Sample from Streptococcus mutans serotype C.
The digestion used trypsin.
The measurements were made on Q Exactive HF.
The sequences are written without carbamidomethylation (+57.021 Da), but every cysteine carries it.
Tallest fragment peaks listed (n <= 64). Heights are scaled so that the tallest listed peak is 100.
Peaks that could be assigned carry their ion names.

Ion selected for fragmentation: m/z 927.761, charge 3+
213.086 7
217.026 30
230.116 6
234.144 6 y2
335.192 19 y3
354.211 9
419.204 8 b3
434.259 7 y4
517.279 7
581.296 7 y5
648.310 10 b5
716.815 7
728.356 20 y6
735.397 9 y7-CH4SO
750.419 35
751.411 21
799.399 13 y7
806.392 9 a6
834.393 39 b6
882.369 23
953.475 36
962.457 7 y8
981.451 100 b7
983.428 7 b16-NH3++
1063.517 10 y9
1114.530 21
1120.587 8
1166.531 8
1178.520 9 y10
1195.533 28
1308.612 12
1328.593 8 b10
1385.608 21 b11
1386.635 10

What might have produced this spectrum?
- RFDQTWFPSYGFADTYAFM(+15.99)VTSK [very strong]

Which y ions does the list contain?
y2, y3, y4, y5, y6, y7, y8, y9 and y10.

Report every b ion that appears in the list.
b3, b5, b6, b7, b10 and b11.

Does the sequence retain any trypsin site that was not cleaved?
1, C-terminal to R1.